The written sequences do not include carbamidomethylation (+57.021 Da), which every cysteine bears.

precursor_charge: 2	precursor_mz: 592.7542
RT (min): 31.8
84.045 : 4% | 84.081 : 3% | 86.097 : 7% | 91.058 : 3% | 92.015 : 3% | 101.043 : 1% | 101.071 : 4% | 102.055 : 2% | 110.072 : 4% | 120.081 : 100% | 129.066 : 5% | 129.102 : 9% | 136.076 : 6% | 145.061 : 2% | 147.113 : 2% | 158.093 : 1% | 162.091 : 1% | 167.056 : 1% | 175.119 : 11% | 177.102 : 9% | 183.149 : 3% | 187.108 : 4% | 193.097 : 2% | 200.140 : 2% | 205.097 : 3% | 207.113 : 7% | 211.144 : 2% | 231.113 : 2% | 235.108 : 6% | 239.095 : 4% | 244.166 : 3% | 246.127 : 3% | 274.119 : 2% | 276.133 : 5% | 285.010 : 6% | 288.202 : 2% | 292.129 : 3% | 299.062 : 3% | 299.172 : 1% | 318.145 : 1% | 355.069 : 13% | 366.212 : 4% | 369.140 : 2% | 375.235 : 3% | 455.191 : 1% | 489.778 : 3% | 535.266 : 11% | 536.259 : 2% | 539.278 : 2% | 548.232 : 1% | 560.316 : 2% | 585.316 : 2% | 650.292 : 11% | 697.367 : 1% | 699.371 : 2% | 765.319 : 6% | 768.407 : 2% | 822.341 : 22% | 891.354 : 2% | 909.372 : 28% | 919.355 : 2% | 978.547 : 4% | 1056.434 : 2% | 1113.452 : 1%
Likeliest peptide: AGFSGDDCSLR
Confidence in the match: 0.99
Modified residues: only the fixed ones
Elemental formula: C47H73N15O19S
Mass error: +0.9 ppm
Explained intensity: 69%
Bond coverage: 10 of 10
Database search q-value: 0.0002
Neutral mass: 1183.494 Da
Residues whose order the peaks leave open: none
Marked peaks: 86.097 -> immonium L/I | 101.071 -> a2 | 120.081 -> immonium F | 129.066 -> b2 | 145.061 -> internal SG | 158.093 -> y1-NH3 | 175.119 -> y1 | 177.102 -> internal GF-CO | 205.097 -> internal GF | 207.113 -> internal FS-CO | 235.108 -> internal FS | 274.119 -> internal GFS-H2O | 276.133 -> b3 | 288.202 -> y2 | 292.129 -> internal GFS | 375.235 -> y3 | 455.191 -> y8²⁺ | 535.266 -> y4 | 548.232 -> y10-H2O²⁺ | 650.292 -> y5 | 765.319 -> y6 | 822.341 -> y7 | 891.354 -> y8-H2O | 909.372 -> y8 | 1056.434 -> y9 | 1113.452 -> y10

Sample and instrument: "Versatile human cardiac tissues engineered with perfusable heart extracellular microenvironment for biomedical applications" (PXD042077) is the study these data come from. Species: Sus scrofa domesticus. Experimental condition: material: decellularized heart extracellular matrix hydrogel. Digestion was done with trypsin. Fragment spectra were generated by HCD and measured on Q Exactive HF.